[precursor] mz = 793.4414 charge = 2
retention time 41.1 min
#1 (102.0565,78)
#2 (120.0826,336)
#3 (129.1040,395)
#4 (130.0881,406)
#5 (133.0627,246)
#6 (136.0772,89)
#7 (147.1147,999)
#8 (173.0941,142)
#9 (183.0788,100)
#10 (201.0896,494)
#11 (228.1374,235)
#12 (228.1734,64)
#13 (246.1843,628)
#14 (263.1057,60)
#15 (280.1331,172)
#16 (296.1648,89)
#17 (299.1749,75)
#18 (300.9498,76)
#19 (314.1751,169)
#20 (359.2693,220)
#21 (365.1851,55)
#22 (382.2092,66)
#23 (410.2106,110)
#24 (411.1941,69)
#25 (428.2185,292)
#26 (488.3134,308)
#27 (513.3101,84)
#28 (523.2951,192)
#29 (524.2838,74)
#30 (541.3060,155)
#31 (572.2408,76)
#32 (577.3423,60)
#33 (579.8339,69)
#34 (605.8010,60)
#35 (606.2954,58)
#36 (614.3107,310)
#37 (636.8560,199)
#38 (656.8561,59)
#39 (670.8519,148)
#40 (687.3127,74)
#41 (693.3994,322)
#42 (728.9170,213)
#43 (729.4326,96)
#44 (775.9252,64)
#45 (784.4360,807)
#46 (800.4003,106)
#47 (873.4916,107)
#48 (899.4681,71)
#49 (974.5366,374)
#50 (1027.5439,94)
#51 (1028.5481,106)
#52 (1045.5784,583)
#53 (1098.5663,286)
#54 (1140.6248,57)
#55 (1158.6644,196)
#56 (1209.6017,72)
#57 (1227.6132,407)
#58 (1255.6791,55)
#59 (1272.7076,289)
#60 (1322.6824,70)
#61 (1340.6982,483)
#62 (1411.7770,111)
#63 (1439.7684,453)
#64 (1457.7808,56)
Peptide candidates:
1. EALNLATNRDELVK (0.99)
Formula: C67H116N20O24
Intensity explained: 85%
Backbone bonds with an ion: 11 of 13
Neutral mass: 1584.868 Da
Fragment matches: a1 = 102.0565; y1-H2O = 129.1040; y1-NH3 = 130.0881; y1 = 147.1147; a2 = 173.0941; b2-H2O = 183.0788; b2 = 201.0896; int. LN = 228.1374; y2-H2O = 228.1734; y2 = 246.1843; b3-H2O = 296.1648; int. ALN = 299.1749; b3 = 314.1751; y3 = 359.2693; b4-H2O = 410.2106; b4-NH3 = 411.1941; b4 = 428.2185; y4 = 488.3134; a5 = 513.3101; y9^2+ = 523.2951; b5-NH3 = 524.2838; b5 = 541.3060; y10^2+ = 579.8339; b11-NH3^2+ = 605.8010; b11^2+ = 614.3107; y11^2+ = 636.8560; b12^2+ = 670.8519; y12^2+ = 693.3994; y13^2+ = 728.9170; prec-H2O^2+ = 784.4360; y7 = 873.4916; y8 = 974.5366; y9-NH3 = 1028.5481; y9 = 1045.5784; b10 = 1098.5663; y10 = 1158.6644; b11-H2O = 1209.6017; b11 = 1227.6132; y11-NH3 = 1255.6791; y11 = 1272.7076; b12-H2O = 1322.6824; b12 = 1340.6982; a13 = 1411.7770; b13 = 1439.7684

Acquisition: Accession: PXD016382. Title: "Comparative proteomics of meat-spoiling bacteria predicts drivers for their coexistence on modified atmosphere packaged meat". Sample details: material: bacterial cells; medium: meat simulation medium; time: exponential growth phase. Enzyme used for proteolysis: trypsin. For these measurements the instrument was Q Exactive HF-X and fragmentation was done by HCD.